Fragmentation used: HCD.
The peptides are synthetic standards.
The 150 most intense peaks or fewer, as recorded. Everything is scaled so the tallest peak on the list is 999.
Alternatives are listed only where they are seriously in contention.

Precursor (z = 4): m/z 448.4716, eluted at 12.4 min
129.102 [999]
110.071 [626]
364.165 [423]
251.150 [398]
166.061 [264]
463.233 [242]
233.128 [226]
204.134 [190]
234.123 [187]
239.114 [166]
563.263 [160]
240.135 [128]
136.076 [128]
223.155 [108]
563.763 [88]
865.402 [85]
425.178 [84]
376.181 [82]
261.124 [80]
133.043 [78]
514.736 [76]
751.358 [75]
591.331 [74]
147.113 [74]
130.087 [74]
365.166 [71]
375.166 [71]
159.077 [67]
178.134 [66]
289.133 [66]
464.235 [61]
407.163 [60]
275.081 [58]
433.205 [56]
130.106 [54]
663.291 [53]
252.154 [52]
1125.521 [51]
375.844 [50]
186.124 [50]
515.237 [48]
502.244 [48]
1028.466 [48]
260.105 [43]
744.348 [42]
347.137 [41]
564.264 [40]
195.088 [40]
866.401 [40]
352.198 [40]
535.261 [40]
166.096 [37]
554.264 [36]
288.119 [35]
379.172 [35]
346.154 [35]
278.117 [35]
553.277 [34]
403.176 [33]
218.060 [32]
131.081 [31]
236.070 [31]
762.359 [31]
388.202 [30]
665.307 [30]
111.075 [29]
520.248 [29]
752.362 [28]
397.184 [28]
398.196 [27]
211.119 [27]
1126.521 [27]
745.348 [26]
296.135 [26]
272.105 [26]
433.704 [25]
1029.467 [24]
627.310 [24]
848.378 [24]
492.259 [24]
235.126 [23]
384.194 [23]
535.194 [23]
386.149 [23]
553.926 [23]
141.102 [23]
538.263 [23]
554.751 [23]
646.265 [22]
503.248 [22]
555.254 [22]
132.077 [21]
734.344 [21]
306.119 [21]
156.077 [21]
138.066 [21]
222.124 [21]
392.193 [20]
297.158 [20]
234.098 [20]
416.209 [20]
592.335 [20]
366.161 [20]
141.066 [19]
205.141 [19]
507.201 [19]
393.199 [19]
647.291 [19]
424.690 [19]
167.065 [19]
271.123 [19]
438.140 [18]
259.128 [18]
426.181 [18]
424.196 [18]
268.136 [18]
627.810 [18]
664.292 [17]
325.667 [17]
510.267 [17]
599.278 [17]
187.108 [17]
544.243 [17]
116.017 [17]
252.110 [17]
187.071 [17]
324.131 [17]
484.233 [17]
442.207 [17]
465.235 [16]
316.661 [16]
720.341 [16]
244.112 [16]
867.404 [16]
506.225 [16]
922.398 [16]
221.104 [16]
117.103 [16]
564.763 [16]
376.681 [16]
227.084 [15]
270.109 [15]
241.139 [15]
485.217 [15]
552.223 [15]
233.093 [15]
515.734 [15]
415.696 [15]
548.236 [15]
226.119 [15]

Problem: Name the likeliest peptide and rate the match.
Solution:
#1 IHTGEKPYNC(+57.02)KVC(+57.02)GK | confident

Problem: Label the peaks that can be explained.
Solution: 147.113 y1, 204.134 y2, 364.165 y3, 463.233 y4, 591.331 y5, 751.358 y6, 376.181 y6^2+, 865.402 y7, 433.205 y7^2+, 1028.466 y8, 514.736 y8^2+, 1125.521 y9, 563.263 y9^2+, 375.844 y9^3+, 627.310 y10^2+, 720.341 y12^2+, 251.150 b2, 352.198 b3, 538.263 b5, 129.102 y1-H2O, 130.087 y1-NH3, 186.124 y2-H2O, 187.108 y2-NH3, 346.154 y3-H2O, 347.137 y3-NH3, 848.378 y7-NH3, 424.690 y7-NH3^2+, 506.225 y8-NH3^2+, 554.751 y9-NH3^2+, 762.359 y13-NH3^2+, 520.248 b5-H2O, 223.155 a2, 510.267 a5, 131.081 int. TG-CO, 141.066 int. TG-H2O, 159.077 int. TG, 187.071 int. GE, 211.119 int. HT-CO, 218.060 int. C(+57.02)G, 221.104 int. HT-H2O, 233.128 int. PY-CO, 239.114 int. HT, 260.105 int. VC(+57.02), 261.124 int. PY, 270.109 int. TGE-H2O, 275.081 int. NC(+57.02), 288.119 int. TGE, 289.133 int. C(+57.02)K, 296.135 int. HTG, 375.166 int. PYN, 388.202 int. C(+57.02)KV, 403.176 int. NC(+57.02)K, 425.178 int. HTGE, 502.244 int. NC(+57.02)KV, 535.194 int. PYNC(+57.02), 548.236 int. C(+57.02)KVC(+57.02), 663.291 int. PYNC(+57.02)K, 110.071 immonium H, 133.043 immonium C(cam), 136.076 immonium Y, 111.075 immonium H isotope, 130.106 y1-H2O isotope, 252.154 b2 isotope, 365.166 y3 isotope, 376.681 y6^2+ isotope, 426.181 int. HTGE isotope, 433.704 y7^2+ isotope, 464.235 y4 isotope, 465.235 y4 2nd isotope, 503.248 int. NC(+57.02)KV isotope, 515.237 y8^2+ isotope, 515.734 y8^2+ 2nd isotope, 555.254 y9-NH3^2+ isotope, 563.763 y9^2+ isotope, 564.264 y9^2+ 2nd isotope, 564.763 y9^2+ 3rd isotope, 592.335 y5 isotope, 627.810 y10^2+ isotope, 664.292 int. PYNC(+57.02)K isotope, 752.362 y6 isotope, 866.401 y7 isotope, 867.404 y7 2nd isotope, 1029.467 y8 isotope, 1126.521 y9 isotope

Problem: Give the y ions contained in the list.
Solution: y1, y2, y3, y4, y5, y6, y7, y8, y9, y10 and y12.

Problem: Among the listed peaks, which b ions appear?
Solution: b2, b3 and b5.